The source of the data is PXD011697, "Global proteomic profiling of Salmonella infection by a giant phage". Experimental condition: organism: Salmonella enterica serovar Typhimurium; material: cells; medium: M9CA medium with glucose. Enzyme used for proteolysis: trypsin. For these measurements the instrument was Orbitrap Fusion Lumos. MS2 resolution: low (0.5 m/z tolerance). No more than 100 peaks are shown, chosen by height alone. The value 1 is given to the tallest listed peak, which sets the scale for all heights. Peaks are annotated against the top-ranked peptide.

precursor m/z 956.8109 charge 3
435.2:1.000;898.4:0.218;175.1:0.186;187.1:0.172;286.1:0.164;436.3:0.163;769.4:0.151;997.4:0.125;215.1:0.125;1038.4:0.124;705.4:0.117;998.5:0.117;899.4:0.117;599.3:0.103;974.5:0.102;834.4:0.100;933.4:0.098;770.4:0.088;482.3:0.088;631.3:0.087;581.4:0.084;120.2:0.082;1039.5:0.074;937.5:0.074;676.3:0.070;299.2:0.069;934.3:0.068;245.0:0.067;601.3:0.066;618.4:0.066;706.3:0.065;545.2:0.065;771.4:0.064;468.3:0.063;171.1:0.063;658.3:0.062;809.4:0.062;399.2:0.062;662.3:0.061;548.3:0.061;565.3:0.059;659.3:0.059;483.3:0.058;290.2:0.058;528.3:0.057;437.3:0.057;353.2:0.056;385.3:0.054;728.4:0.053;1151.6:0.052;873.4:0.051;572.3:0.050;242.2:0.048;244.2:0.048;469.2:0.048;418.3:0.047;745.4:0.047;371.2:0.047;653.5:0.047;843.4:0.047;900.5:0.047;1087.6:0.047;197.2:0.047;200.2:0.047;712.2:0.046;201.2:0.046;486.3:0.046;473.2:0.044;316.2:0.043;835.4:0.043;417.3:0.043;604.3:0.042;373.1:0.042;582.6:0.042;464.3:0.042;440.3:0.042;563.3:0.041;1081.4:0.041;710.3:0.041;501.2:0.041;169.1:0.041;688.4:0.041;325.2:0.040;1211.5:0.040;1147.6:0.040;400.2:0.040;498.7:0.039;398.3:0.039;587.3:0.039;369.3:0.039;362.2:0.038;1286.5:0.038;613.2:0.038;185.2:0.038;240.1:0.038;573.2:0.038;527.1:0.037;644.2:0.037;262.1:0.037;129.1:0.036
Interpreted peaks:
175.1	y_1 +R
435.2	y_3 +PY
548.3	y_4 +I
662.3	y_5 +N
809.4	y_6 +M(ox)
937.5	y_7 +Q
1038.4	y_8 +T
1151.6	y_9 +L
215.1	b_2 +TL
362.2	b_3 +F
563.3	b_5 +SN
676.3	b_6 +L
710.3	b_14++
545.2	b_5-H2O
658.3	b_6-H2O
745.4	b_7-H2O
187.1	a_2
120.2	imm F
436.3	y_3 isotope
1039.5	y_8 isotope
Peptide: TLFSNLSDQDGGAIVAQLTQM(ox)NIPYR
How sure: 99%
Molecular formula: C124H198N34O42S; Calculated monoisotopic mass: 2867.4124 Da; Matched intensity: 35%; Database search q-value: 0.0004; Precursor neutral mass: 2867.411 Da